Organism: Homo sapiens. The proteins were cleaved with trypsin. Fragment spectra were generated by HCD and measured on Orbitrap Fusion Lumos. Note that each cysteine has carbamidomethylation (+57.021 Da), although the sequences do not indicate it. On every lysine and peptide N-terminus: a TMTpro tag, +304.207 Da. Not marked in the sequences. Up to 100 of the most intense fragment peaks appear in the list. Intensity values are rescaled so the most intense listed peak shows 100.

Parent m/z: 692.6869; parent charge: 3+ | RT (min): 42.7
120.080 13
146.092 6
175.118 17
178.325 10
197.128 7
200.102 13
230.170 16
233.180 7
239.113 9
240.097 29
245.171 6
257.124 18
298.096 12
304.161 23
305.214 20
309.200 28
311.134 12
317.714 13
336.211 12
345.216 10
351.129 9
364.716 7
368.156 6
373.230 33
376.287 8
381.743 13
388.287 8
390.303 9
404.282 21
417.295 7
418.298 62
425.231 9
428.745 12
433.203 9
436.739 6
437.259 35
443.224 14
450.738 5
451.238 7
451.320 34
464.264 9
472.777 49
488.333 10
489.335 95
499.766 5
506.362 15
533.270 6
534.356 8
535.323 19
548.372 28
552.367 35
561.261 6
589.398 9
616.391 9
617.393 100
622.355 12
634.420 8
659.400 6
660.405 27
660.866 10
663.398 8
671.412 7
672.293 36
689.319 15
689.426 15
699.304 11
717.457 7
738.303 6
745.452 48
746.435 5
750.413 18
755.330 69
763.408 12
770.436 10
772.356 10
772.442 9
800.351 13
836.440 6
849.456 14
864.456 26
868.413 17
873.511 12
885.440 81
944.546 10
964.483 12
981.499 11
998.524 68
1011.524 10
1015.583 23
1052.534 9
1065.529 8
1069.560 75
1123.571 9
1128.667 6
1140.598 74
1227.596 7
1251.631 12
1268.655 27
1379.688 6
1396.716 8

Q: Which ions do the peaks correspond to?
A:
  451.320 y1
  552.367 y2
  689.426 y3
  345.216 y3^2
  849.456 y4
  425.231 y4^2
  964.483 y5
  1065.529 y6
  533.270 y6^2
  404.282 b1
  535.323 b2
  622.355 b3
  750.413 b4
  864.456 b5
  1011.524 b6
  1227.596 b8
  534.356 y2-H2O
  671.412 y3-H2O
  336.211 y3-H2O^2
  376.287 a1
  120.080 imm(F)
  305.214 cleaved tag

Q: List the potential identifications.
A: VMSQNFTN[Deamidated]CHTK
ID confidence: confident

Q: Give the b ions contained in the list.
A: b1, b2, b3, b4, b5, b6 and b8.

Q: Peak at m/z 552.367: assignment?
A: m/z 552.367 is assigned as y2, that is, the last 2 residues (TK), charge 1+.

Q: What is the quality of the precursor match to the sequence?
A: The computed m/z is 692.6881; the error is therefore -1.8 ppm.

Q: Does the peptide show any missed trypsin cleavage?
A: None.